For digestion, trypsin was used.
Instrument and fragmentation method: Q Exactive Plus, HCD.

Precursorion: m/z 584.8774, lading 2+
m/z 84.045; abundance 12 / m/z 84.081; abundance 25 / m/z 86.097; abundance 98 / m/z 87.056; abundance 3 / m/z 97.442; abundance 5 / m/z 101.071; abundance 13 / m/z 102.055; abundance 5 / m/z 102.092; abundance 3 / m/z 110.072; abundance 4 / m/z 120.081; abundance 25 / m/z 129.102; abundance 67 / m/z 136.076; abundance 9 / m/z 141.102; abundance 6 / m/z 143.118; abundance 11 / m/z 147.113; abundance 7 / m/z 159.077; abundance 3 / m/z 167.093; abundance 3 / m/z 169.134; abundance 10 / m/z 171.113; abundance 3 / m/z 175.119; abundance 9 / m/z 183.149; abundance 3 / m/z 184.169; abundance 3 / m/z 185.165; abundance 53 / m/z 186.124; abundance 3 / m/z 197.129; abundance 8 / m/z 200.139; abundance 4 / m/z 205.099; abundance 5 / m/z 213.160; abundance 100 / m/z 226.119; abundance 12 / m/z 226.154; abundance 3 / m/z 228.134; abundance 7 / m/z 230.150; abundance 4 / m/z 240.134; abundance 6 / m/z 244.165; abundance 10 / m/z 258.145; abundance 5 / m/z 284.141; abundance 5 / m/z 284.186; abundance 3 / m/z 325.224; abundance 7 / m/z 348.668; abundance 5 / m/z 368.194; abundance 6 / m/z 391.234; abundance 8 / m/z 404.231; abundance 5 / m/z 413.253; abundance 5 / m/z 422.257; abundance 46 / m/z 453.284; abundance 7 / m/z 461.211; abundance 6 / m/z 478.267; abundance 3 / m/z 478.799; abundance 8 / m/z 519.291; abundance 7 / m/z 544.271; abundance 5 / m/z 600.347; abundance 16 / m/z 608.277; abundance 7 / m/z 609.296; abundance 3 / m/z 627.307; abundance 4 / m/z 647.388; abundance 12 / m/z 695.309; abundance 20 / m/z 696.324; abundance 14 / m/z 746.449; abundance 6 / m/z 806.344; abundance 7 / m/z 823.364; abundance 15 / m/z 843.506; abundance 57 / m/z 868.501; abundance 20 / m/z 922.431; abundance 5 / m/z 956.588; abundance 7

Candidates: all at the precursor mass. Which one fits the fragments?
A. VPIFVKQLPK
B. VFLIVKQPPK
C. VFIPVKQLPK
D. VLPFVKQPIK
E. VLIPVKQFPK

E, peptide VLIPVKQFPK. Match counts for b and y ions: 3 for A, 2 for B, 2 for C, 4 for D and 11 for E.

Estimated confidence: 99%
Fragment assignments: 147.113 is y_1; 244.165 is y_2; 391.234 is y_3; 519.291 is y_4; 647.388 is y_5; 746.449 is y_6; 843.506 is y_7; 422.257 is y_7^2+; 956.588 is y_8; 478.799 is y_8^2+; 213.160 is b_2; 129.102 is y_1-18; 226.154 is y_2-18; 185.165 is a_2; 169.134 is internal PV-28; 197.129 is internal PV; 325.224 is internal PVK; 404.231 is internal KQF; 453.284 is internal PVKQ; 600.347 is internal PVKQF; 84.045 is immonium Q-17; 84.081 is immonium K-17; 86.097 is immonium L/I; 101.071 is immonium Q; 120.081 is immonium F